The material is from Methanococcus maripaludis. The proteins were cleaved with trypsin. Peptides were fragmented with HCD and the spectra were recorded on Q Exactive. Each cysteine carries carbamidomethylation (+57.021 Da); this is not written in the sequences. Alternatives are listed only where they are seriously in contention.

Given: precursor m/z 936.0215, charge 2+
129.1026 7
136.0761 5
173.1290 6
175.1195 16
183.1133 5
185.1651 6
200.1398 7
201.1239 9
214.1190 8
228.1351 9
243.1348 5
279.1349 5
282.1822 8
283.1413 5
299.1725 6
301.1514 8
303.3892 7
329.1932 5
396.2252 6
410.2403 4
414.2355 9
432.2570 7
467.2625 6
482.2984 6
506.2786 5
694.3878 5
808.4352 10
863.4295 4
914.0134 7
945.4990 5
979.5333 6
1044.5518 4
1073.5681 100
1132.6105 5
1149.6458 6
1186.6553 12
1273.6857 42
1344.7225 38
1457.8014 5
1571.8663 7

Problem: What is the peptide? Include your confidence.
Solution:
1. LSVNLASLPIVEEMISR (99%)

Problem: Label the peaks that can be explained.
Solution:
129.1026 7 n/a
136.0761 5 n/a
173.1290 6 a2
175.1195 16 y1
183.1133 5 b2-H2O
185.1651 6 n/a
200.1398 7 internal NL-CO
201.1239 9 b2
214.1190 8 internal VN
228.1351 9 internal NL
243.1348 5 n/a
279.1349 5 n/a
282.1822 8 b3-H2O
283.1413 5 internal SVN-H2O
299.1725 6 internal NLA
301.1514 8 internal SVN
303.3892 7 n/a
329.1932 5 n/a
396.2252 6 b4-H2O
410.2403 4 n/a
414.2355 9 b4
432.2570 7 n/a
467.2625 6 n/a
482.2984 6 n/a
506.2786 5 y4
694.3878 5 n/a
808.4352 10 n/a
863.4295 4 y7
914.0134 7 n/a
945.4990 5 n/a
979.5333 6 n/a
1044.5518 4 n/a
1073.5681 100 y9
1132.6105 5 n/a
1149.6458 6 n/a
1186.6553 12 y10
1273.6857 42 y11
1344.7225 38 y12
1457.8014 5 y13
1571.8663 7 n/a

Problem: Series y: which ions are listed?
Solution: y1, y4, y7, y9, y10, y11, y12 and y13.

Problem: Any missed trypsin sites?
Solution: No, none.

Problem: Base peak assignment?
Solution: Ion: y9. m/z: 1073.5681. Corresponds to the last 9 residues (PIVEEMISR), charge 1+.

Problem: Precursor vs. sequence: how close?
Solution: Against the calculated m/z of 936.0190, the error is +2.7 ppm.